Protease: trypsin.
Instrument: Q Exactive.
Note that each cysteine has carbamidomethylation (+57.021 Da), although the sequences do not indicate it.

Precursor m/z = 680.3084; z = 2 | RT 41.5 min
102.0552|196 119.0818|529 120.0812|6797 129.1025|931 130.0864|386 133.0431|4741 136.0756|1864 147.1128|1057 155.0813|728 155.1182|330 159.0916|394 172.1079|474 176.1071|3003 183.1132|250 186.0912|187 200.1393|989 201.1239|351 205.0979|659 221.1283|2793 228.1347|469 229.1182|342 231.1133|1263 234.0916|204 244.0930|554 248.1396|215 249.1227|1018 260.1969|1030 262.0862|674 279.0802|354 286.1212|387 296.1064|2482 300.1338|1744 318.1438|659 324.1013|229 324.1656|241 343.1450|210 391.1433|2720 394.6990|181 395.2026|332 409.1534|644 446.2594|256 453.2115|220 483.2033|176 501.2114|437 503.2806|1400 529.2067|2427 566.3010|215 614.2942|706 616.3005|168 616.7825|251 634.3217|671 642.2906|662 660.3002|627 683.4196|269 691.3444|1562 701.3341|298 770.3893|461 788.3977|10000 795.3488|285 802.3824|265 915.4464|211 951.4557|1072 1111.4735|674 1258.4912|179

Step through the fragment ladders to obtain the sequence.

Precursor at m/z 680.3084 and 2+, hence neutral mass 1358.602 Da.

y series | from C-terminus | start H2O + H+ (19.018):
y1 147.1128: +128.0950 = K
y2 260.1969: +113.0841 = L/I
y 446.2594: +186.0625 = a gap, perhaps W, or A + D, or E + G
y 503.2806: +57.0212 = G
y 634.3217: +131.0411 = M
y 691.3444: +57.0227 = G
y 788.3977: +97.0533 = P
y 951.4557: +163.0580 = Y
y 1111.4735: +160.0178 = C(+57.02)
Delta mass, final y ion to intact peptide (MH+): 248.14 = a gap, perhaps F + T

The b-ion series, read from the N-terminus, with a start of 1.007 (one proton):
b2 249.1227: +248.1154 = a gap, perhaps F + T
b3 409.1534: +160.0307 = C(+57.02)

These steps get as far as <248.1154>CYPGMG<186.0625>LK, leaving the gaps open. Leu and Ile weigh the same, so both are written L.

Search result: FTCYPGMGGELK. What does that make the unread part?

- FT: calculated 248.116, observed 248.1154
- GE: calculated 186.064, observed 186.0625
The peptide's calculated mass is 1358.600 Da.

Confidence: confident, 99%
Labelled peaks: 102.0552 [E immonium]; 120.0812 [F immonium]; 129.1025 [y1-H2O]; 130.0864 [y1-NH3]; 133.0431 [C(cam) immonium]; 136.0756 [Y immonium]; 147.1128 [y1]; 155.0813 [internal PG]; 221.1283 [a2]; 231.1133 [b2-H2O]; 234.0916 [internal TC-CO]; 244.0930 [internal GGE]; 249.1227 [b2]; 260.1969 [y2]; 262.0862 [internal TC]; 286.1212 [internal PGM]; 296.1064 [internal CY-CO]; 318.1438 [internal YPG]; 324.1013 [internal CY]; 343.1450 [internal PGMG]; 391.1433 [b3-H2O]; 394.6990 [y8++]; 409.1534 [b3]; 446.2594 [y4]; 503.2806 [y5]; 529.2067 [internal PGMGGE]; 634.3217 [y6]; 691.3444 [y7]; 770.3893 [y8-H2O]; 788.3977 [y8]; 951.4557 [y9]; 1111.4735 [y10]